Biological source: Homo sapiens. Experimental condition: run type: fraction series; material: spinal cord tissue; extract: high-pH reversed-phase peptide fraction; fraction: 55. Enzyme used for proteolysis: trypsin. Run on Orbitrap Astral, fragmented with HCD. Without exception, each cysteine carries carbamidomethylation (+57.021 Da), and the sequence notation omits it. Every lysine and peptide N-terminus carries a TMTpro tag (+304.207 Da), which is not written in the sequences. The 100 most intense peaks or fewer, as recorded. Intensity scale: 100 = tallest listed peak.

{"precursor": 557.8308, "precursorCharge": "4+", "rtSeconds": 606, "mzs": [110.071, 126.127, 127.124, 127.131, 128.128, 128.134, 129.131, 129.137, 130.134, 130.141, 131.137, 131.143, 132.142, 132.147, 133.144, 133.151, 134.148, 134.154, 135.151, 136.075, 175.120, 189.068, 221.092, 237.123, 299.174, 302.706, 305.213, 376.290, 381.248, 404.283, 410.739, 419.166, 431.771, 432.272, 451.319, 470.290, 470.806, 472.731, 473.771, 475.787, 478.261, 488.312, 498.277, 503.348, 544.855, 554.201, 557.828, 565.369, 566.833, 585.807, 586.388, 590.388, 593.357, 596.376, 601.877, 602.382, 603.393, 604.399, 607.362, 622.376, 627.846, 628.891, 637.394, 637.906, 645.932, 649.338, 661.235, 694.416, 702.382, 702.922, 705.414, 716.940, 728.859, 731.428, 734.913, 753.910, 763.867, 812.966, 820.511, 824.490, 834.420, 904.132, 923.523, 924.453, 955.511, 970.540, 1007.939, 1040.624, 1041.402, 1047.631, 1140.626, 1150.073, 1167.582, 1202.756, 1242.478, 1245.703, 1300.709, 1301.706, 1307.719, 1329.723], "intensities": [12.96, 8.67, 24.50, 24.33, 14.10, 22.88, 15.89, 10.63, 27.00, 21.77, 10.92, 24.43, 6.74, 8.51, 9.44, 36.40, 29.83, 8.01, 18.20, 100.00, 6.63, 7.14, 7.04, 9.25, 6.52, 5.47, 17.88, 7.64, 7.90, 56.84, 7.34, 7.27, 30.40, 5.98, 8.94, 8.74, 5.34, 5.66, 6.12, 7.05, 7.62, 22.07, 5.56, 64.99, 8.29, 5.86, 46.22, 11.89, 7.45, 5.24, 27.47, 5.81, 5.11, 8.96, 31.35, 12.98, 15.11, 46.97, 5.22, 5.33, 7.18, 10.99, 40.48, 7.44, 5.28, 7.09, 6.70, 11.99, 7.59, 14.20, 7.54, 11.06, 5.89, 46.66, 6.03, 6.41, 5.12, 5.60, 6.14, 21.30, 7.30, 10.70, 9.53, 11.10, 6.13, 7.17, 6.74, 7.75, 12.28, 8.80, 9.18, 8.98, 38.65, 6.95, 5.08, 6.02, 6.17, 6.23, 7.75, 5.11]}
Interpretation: VVTYGMANLLTGPKR
Confidence: 99%
Close rivals: n/a
PTMs: only the fixed ones
Molecular formula: C88[13C]14H172N22[15N]4O26S
Theoretical neutral mass: 2227.3008 Da
Bonds covered: 12 of 14
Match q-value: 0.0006
Protein: Synaptic vesicle membrane protein VAT-1 homolog (VAT1, Q99536)
Residues: 282-296
Species: Homo sapiens
Neutral mass: 2227.294 Da
Residues whose order the peaks leave open: G12-K14
Fragment ions: 175.120 y1, 381.248 y4++, 431.771 y5++, 488.312 y6++, 544.855 y7++, 1202.756 y8, 601.877 y8++, 637.394 y9++, 702.922 y10++, 731.428 y11++, 812.966 y12++, 404.283 b1, 503.348 b2, 604.399 b3, 824.490 b5, 955.511 b6, 1140.626 b8, 590.388 y2-NH3, 593.357 y8-NH3++, 628.891 y9-NH3++, 694.416 y10-NH3++, 586.388 b3-H2O, 376.290 a1, 557.828 precursor++++, 189.068 internal GM, 221.092 internal YG, 136.075 Y immonium, 305.213 whole tag, 126.127 reporter ion, 127.124 reporter ion, 127.131 reporter ion, 128.128 reporter ion, 128.134 reporter ion, 129.131 reporter ion, 129.137 reporter ion, 130.134 reporter ion, 130.141 reporter ion, 131.137 reporter ion, 131.143 reporter ion, 132.142 reporter ion, 132.147 reporter ion, 133.144 reporter ion, 133.151 reporter ion, 134.148 reporter ion, 134.154 reporter ion, 135.151 reporter ion, 432.272 y5++ 13C, 602.382 y8++ 13C